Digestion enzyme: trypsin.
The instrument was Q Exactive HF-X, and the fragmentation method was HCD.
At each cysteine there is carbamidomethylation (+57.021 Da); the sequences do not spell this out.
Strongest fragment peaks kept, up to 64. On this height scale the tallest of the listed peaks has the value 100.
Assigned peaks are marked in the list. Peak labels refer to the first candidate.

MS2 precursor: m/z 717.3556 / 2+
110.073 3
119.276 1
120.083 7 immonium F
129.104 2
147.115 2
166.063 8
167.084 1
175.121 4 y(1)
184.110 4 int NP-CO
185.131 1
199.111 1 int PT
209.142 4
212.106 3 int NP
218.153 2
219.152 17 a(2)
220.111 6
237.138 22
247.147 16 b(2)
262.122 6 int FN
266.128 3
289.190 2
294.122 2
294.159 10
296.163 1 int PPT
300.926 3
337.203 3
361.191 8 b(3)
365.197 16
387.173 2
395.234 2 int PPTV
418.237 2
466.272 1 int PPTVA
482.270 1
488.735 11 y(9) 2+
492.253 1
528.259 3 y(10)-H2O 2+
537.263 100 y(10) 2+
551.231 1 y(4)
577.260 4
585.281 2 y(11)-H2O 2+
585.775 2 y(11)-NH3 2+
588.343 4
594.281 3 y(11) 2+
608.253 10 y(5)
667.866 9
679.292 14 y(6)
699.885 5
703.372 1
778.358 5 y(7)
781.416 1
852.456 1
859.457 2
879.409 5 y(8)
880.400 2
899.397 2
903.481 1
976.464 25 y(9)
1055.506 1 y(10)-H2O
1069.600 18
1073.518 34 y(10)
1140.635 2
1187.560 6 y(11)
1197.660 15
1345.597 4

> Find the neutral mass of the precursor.
Take the m/z, subtract 1.00728, multiply what remains by 2, and you get 1432.697 Da.

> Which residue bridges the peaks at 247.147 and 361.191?
Gap of 114.044 observed, consistent with residue mass 114.043 for asparagine (N).

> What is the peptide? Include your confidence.
- VFNPPTVAGTCDR (99%)
Probably co-isolated: VHGAPLGVDGIEAAK (2+), giving y(1) 147.115, y(2) 218.153, b(2) 237.138, y(3) 289.190, b(3) 294.159, b(4) 365.197, y(4) 418.237, y(6) 588.343, y(7) 703.372, y(9) 859.457, b(10) 903.481, y(11) 1069.600, y(12) 1140.635, y(13) 1197.660